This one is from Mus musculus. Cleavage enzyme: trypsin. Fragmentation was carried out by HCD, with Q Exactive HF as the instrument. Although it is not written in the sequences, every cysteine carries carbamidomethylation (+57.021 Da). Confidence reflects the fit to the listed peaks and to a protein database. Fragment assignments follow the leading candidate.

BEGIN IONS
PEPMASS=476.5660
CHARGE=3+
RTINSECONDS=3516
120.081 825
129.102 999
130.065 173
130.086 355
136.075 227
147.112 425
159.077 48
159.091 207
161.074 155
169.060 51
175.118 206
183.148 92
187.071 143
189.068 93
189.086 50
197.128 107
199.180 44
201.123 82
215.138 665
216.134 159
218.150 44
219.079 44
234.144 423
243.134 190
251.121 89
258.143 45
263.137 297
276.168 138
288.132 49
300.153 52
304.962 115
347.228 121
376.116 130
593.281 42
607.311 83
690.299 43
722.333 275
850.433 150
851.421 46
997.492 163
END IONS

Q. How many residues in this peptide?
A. It has 12 residues.

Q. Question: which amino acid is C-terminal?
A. K (lysine).

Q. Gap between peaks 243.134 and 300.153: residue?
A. Measured gap 57.019 versus residue mass 57.021: a match to glycine (G).

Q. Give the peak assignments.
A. 147.112 [y1]; 234.144 [y2]; 347.228 [y3]; 607.311 [y5]; 722.333 [y6]; 850.433 [y7]; 997.492 [y8]; 593.281 [y10^2]; 243.134 [b2]; 300.153 [b3]; 129.102 [y1-H2O]; 130.086 [y1-NH3]; 216.134 [y2-H2O]; 215.138 [a2]; 159.077 [internal-EG-CO]; 161.074 [internal-GM-CO]; 169.060 [internal-EG-H2O]; 187.071 [internal-EG]; 189.068 [internal-GM]; 201.123 [internal-LS]; 276.168 [internal-FK]; 376.116 [internal-DME]; 120.081 [immonium F]

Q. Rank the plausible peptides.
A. LEGMFKDMELSK (99%)

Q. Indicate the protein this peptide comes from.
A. Cullin-4A (Cul4a, Q3TCH7), residues 491 to 502 (not unique: other genes encoding it, 1).

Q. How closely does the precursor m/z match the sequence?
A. Error -5.2 ppm vs. calculated m/z 476.5685.

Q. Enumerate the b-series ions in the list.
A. b2 and b3.